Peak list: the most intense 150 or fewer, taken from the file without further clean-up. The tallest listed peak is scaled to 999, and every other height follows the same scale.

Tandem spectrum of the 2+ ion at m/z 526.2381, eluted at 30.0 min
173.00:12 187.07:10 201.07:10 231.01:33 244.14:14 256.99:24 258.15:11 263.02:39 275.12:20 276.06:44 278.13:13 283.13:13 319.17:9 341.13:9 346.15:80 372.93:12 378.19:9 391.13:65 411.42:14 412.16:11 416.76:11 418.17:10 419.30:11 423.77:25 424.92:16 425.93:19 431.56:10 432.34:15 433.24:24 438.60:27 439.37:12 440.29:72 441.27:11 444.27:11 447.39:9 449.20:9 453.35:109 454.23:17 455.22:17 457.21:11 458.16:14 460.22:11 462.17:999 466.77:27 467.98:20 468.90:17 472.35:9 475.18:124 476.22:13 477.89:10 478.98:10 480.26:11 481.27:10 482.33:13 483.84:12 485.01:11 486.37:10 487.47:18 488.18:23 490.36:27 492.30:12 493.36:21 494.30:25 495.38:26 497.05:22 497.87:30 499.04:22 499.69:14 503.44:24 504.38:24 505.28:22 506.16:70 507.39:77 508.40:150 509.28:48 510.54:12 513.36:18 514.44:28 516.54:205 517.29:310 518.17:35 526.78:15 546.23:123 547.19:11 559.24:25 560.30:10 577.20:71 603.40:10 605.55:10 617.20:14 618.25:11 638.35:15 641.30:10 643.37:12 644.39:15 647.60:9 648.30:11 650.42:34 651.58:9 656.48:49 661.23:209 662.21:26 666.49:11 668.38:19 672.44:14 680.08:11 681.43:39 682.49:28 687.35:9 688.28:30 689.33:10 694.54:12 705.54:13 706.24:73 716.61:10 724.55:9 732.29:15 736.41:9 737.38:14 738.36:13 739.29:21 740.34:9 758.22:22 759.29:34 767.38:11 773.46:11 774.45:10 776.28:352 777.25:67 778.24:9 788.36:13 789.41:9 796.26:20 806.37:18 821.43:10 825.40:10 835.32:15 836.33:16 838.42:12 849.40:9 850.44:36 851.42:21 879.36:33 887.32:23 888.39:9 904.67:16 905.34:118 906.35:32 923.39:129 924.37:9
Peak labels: 275.12 is y2, 346.15 is y3, 475.18 is y4, 546.23 is y5, 661.23 is y6, 776.28 is y7, 923.39 is y8, 462.17 is y8++, 276.06 is b3, 391.13 is b4, 506.16 is b5, 577.20 is b6, 706.24 is b7, 905.34 is b9, 758.22 is y7-H2O, 453.35 is y8-H2O++, 488.18 is b5-H2O, 559.24 is b6-H2O, 688.28 is b7-H2O, 887.32 is b9-H2O, 517.29 is p-H2O++, 476.22 is y4 isotope, 547.19 is y5 isotope, 560.30 is b6-H2O isotope, 662.21 is y6 isotope, 689.33 is b7-H2O isotope, 888.39 is b9-H2O isotope, 924.37 is y8 isotope
Peptide: GAFDDAEAQK
ID confidence: firm, 99%
Lower-ranked matches: none close
Formula: C44H66N12O18 | Theoretical neutral mass: 1050.4618 Da | Share of listed intensity explained: 55% | Cleavages seen: 8 of 9

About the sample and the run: The digest was prepared with trypsin. Which instrument and fragmentation? LTQ Orbitrap Velos and CID. The fragment scans are low resolution (about ±0.5 m/z).